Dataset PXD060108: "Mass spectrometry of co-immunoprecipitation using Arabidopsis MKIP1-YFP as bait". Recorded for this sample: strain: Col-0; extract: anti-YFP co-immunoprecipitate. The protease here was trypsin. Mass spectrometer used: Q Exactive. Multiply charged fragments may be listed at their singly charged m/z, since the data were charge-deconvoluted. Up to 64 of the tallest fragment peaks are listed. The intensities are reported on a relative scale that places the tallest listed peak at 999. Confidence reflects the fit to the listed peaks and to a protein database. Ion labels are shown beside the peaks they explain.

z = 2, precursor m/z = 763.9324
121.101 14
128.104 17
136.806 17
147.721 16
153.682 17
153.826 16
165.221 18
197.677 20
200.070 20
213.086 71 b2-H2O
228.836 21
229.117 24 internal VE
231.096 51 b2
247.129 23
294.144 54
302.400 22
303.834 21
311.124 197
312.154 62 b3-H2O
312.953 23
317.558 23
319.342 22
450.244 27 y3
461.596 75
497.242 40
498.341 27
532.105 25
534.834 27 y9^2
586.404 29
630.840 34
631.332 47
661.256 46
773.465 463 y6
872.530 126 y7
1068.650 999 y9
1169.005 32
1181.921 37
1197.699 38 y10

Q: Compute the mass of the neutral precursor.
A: Evaluating 2 × (m/z − 1.00728) gives 1525.850 Da.

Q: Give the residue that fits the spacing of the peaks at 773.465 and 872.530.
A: Taking the difference yields 99.065, in agreement with valine (V), residue mass 99.068.

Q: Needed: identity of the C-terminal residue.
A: Arginine, R.

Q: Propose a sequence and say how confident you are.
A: ETVEPVVPLIFQR
How sure: very high, 99%